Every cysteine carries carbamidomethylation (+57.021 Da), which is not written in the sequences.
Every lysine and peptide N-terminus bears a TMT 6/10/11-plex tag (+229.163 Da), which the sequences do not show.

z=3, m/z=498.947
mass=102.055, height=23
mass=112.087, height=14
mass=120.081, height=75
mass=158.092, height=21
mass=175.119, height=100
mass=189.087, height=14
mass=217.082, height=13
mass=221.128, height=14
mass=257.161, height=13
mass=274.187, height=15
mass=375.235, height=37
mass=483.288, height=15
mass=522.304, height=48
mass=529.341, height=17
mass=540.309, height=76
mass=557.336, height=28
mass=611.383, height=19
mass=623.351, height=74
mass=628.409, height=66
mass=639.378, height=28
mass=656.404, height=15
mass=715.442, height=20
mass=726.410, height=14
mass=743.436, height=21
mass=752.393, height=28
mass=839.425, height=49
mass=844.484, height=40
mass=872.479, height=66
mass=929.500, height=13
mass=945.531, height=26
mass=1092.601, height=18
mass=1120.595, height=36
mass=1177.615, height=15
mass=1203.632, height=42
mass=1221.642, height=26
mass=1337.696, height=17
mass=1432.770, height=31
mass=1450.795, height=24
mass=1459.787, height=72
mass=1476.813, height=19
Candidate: RGGGVSETFTVR (confidence 99%)
Mods: only the fixed ones
Chemical formula: C61[13C]4H108N19[15N]O20
Calculated monoisotopic mass: 1493.8153 Da
Explained intensity: 81%
Bond coverage: 8 of 11
Neutral mass: 1493.819 Da
What each peak is:
102.055,immonium E
112.087,immonium R-NH3
120.081,immonium F
158.092,y1-NH3
175.119,y1
189.087,internal-SE-CO
217.082,internal-SE
257.161,y2-NH3
274.187,y2
375.235,y3
483.288,b3-NH3
522.304,y4
529.341,a4
540.309,b4-NH3
557.336,b4
623.351,y5
628.409,a5
639.378,b5-NH3
656.404,b5
715.442,a6
726.410,b6-NH3
743.436,b6
752.393,y6
839.425,y7
844.484,a7
872.479,b7
1092.601,a9
1120.595,b9
1203.632,b10-H2O
1221.642,b10

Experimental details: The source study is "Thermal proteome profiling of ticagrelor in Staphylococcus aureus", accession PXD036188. Sample: Staphylococcus aureus. Experimental condition: tmt mix: ticagrelor doses and temperatures (2D thermal proteome profiling). Enzyme used for proteolysis: trypsin. Run on Q Exactive.